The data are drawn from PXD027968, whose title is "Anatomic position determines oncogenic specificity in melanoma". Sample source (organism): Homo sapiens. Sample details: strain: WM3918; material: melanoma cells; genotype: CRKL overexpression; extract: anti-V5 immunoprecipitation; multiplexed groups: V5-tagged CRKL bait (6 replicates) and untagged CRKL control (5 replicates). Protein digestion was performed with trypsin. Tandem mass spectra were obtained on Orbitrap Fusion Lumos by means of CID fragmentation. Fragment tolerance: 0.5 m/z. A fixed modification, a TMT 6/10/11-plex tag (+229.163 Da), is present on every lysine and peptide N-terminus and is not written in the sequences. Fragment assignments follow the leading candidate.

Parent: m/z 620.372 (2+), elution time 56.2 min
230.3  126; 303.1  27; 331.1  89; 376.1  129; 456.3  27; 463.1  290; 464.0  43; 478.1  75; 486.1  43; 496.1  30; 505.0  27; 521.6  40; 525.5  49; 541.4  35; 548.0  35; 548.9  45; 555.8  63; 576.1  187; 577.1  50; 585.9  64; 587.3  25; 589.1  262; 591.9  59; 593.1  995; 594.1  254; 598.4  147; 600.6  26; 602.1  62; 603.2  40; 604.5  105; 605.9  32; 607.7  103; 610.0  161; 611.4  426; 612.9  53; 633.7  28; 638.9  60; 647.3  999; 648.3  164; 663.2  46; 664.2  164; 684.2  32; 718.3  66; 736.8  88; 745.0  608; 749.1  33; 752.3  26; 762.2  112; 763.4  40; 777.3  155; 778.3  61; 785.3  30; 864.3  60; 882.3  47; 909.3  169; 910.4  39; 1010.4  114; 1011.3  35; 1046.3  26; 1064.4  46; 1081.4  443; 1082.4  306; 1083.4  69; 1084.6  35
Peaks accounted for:
* 303.1 = a1+
* 331.1 = b1+
* 376.1 = y1+
* 463.1 = y2+
* 464.0 = y2+ 13C
* 478.1 = b2+
* 576.1 = y3+ or b3-NH3+
* 593.1 = b3+
* 594.1 = b3+ 13C
* 611.4 = precursor-H2O++
* 647.3 = y4+
* 648.3 = y4+ 13C
* 664.2 = b4+
* 762.2 = y5+
* 763.4 = y5+ 13C
* 777.3 = b5+
* 778.3 = b5+ 13C
* 864.3 = b6+
* 909.3 = y6+
* 910.4 = y6+ 13C
Proposed sequence: TFDAISK
Confidence in the match: 0.99
Share of listed intensity explained: 54%
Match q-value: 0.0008
Protein: Small ribosomal subunit protein uS5 (RPS2, P15880)
Location: 240-246
Organism: Homo sapiens
Neutral mass: 1238.729 Da
Peptide ends: one end was not made by the enzyme
Order taken from the database: none